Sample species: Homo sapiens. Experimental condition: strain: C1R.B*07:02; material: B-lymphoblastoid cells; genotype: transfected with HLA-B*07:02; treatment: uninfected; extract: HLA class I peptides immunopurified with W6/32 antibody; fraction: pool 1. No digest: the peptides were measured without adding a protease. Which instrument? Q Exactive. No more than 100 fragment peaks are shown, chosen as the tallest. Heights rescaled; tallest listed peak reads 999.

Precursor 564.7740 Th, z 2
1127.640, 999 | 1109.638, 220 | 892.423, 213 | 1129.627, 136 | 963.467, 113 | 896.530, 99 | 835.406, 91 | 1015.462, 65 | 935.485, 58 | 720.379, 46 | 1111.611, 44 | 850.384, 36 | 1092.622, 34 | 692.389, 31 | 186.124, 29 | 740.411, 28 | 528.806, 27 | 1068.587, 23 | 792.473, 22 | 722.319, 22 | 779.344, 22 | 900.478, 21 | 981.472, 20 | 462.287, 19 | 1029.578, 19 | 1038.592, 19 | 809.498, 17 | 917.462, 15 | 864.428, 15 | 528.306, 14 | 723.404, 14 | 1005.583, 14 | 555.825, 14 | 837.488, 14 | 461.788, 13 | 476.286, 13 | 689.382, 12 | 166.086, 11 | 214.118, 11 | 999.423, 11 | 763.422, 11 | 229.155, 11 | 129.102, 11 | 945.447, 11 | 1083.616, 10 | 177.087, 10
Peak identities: y1+ +F at 166.086, y9+ at 1015.462, b6+ at 720.379, b7+ +D at 835.406, b8+ +G at 892.423, b9+ +A at 963.467, b9-H2O+ at 945.447, a6+ at 692.389, a8+ at 864.428, int(PRDTHD) at 722.319
Proposed peptide: IPRDTHDGAF
How sure: 99%
Modified residues: none | Chemical formula: C49H73N15O16 | Calculated monoisotopic mass: 1127.5360 Da | Bond coverage: 5 of 9 | Order not fixed by the main ion series: P2-H6